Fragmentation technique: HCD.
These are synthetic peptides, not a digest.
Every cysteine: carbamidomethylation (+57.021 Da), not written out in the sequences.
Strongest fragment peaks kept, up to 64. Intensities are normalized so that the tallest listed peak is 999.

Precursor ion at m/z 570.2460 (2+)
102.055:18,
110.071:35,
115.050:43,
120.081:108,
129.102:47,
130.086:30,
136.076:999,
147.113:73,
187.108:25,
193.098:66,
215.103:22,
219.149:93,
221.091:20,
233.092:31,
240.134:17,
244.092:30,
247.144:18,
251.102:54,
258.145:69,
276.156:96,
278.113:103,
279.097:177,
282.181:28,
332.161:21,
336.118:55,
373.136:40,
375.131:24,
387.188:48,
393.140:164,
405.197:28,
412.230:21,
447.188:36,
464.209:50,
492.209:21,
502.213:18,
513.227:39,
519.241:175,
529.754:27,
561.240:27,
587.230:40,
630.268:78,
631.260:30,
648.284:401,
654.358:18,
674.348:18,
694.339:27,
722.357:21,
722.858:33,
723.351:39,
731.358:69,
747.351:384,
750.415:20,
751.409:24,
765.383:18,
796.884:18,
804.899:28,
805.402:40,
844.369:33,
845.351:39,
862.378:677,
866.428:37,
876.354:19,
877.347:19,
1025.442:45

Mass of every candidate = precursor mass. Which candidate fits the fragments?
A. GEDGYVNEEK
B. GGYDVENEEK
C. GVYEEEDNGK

Choose B, GGYDVENEEK.

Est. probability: 99%
Identified fragments: {"102.06": "immonium E", "115.05": "b2", "129.10": "y1-18", "130.09": "y1-17", "136.08": "immonium Y", "147.11": "y1", "187.11": "int. DV-28", "193.10": "int. GY-28", "215.10": "int. DV", "221.09": "int. GY", "244.09": "int. EN", "251.10": "int. YD-28", "258.15": "y2-18", "276.16": "y2", "278.11": "b3", "279.10": "int. YD", "336.12": "int. GYD", "373.14": "int. ENE", "375.13": "b4-18", "387.19": "y3-18", "393.14": "b4", "405.20": "y3", "492.21": "b5", "502.21": "y4-17", "513.23": "y8^2+", "519.24": "y4", "561.24": "parent-18^2+", "630.27": "y5-18", "631.26": "y5-17", "648.28": "y5", "747.35": "y6", "844.37": "y7-18", "845.35": "y7-17", "862.38": "y7", "1025.44": "y8"}